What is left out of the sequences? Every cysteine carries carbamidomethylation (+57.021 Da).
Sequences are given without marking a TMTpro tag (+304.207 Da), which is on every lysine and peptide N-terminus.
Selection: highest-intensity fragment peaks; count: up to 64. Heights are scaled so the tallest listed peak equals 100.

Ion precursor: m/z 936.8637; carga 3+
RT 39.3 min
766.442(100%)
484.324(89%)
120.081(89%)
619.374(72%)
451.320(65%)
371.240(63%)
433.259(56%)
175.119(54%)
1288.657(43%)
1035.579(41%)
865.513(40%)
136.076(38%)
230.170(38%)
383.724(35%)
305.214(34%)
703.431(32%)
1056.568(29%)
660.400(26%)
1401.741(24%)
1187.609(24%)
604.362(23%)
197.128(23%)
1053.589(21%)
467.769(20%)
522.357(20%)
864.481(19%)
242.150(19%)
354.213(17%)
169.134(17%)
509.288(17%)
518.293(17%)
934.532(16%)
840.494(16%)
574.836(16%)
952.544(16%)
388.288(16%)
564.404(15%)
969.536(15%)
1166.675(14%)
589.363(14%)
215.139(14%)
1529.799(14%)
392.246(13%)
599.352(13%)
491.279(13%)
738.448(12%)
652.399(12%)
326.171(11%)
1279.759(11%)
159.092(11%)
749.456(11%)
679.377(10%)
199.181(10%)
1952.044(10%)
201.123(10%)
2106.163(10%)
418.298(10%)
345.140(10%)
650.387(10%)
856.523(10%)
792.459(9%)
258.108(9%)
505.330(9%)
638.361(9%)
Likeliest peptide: GELVPLDTVLDMLRDAMLAK
Chance of being right: 90%
Alternative assignments: -
Mass error: -3.3 ppm
Intensity explained: 18%
Bonds covered: 6 of 19
Taxon: Mus musculus
Precursor neutral mass: 2807.569 Da
Residues whose order the peaks leave open: G1-E2, P5-R14, D15-L18
Fragment matches:
* 305.21 = cleaved tag
* 451.32 = y1
* 467.77 = y6-H2O++
* 491.28 = b2
* 505.33 = y2-NH3
* 522.36 = y2
* 604.36 = b3
* 703.43 = b4
* 749.46 = y4-NH3
* 934.53 = y6-H2O
* 952.54 = y6
* 1053.59 = y16++
* 2106.16 = y16

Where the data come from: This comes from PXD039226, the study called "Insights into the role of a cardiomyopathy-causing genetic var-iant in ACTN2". The sample was obtained from Mus musculus. The sample: strain: C57BL/6J; material: embryonic heart ventricle; time: embryonic day 15.5; multiplexed genotypes: wild type and homozygous Actn2 p.Met228Thr (6 each). The protein sample was treated with trypsin for digestion. The instrument in this experiment was Q Exactive HF.